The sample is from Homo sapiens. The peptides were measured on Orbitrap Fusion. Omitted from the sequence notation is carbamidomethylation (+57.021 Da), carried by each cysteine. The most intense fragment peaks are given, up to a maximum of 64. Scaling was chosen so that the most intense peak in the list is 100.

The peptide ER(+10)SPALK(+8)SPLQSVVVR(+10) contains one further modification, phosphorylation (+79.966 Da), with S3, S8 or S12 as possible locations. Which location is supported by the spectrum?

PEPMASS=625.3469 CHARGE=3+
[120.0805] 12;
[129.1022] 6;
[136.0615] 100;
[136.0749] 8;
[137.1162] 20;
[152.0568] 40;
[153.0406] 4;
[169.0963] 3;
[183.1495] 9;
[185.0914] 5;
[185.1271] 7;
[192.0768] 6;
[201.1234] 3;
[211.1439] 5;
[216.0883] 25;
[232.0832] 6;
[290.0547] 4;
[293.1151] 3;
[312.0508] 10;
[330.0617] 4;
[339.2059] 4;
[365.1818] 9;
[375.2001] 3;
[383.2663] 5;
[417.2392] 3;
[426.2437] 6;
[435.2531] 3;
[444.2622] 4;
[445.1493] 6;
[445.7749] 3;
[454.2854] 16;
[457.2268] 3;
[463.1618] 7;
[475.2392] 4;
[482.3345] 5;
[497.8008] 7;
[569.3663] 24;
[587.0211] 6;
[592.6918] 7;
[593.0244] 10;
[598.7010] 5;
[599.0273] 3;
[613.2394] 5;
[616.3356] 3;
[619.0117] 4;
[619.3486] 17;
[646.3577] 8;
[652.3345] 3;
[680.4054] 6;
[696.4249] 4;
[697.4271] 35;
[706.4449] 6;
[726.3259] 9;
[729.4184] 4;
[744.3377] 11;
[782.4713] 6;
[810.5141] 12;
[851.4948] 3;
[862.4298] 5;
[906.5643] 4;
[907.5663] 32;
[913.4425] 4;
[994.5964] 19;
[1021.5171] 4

Localization to S3 is in line with y9++ at 497.8008, b6 at 744.3377 and y9 at 994.5964; localization to S8 is not. When tested against y5 at 569.3663, y8 at 907.5663 and y9 at 994.5964, the placement at S3 holds and the placement at S12 does not. The modified residue is S3: ER(+10)S(ph)PALK(+8)SPLQSVVVR(+10).

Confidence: firm
Peaks accounted for: 169.0963 is internal PA, 183.1495 is internal PL-CO, 185.0914 is internal SP, 185.1271 is y1, 211.1439 is internal PL, 232.0832 is b3++, 339.2059 is internal PLQ, 365.1818 is b3-H3PO4, 383.2663 is y3, 426.2437 is internal SPLQ, 435.2531 is b8-H3PO4++, 445.1493 is b3-H2O, 445.7749 is y8-NH3++, 454.2854 is y8++, 463.1618 is b3, 475.2392 is b8-H2O++, 482.3345 is y4, 497.8008 is y9++, 569.3663 is y5, 592.6918 is prec-H3PO4+++, 593.0244 is prec-H3PO4+++ isotope, 613.2394 is b5-H2O, 619.3486 is prec-H2O+++, 646.3577 is b6-H3PO4, 680.4054 is y6-NH3, 697.4271 is y6, 706.4449 is y13++, 726.3259 is b6-H2O, 744.3377 is b6, 782.4713 is b7-H3PO4, 810.5141 is y7, 862.4298 is b7-H2O, 907.5663 is y8, 994.5964 is y9